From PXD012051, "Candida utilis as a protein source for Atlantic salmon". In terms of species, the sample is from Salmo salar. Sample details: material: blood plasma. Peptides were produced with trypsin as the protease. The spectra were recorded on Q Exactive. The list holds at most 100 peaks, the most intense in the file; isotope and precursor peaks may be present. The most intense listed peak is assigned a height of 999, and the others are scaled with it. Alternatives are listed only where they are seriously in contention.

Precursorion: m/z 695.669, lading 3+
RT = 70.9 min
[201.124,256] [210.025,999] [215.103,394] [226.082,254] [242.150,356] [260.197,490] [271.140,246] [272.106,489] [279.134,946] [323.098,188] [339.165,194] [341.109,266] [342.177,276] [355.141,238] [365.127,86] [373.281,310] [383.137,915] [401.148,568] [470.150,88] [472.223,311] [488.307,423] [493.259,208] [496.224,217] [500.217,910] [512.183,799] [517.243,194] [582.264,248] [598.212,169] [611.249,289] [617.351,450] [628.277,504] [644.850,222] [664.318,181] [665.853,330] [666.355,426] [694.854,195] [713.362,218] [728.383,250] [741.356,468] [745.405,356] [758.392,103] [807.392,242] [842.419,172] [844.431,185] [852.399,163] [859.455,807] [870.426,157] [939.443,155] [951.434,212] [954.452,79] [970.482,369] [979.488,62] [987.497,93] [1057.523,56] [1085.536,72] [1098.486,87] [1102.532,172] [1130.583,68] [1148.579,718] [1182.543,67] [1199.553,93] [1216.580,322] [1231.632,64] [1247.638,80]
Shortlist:
1. C[+39.9949]KEVQLQNDQNQEDLLK	75%
Measured neutral mass: 2083.985 Da
Annotation: 260.197 -> y(2)+ | 373.281 -> y(3)+ | 488.307 -> y(4)+ | 617.351 -> y(5)+ | 745.405 -> y(6)+ | 859.455 -> y(7)+ | 987.497 -> y(8)+ | 1102.532 -> y(9)+ | 1216.580 -> y(10)+ | 272.106 -> b(2)+ | 401.148 -> b(3)+ | 500.217 -> b(4)+ | 628.277 -> b(5)+ | 741.356 -> b(6)+ | 1098.486 -> b(9)+ | 728.383 -> y(6)-NH3+ | 842.419 -> y(7)-NH3+ | 970.482 -> y(8)-NH3+ | 1199.553 -> y(10)-NH3+ | 383.137 -> b(3)-H2O+ | 611.249 -> b(5)-NH3+ | 852.399 -> b(7)-NH3+ | 472.223 -> a(4)+ | 713.362 -> a(6)+ | 242.150 -> internal QL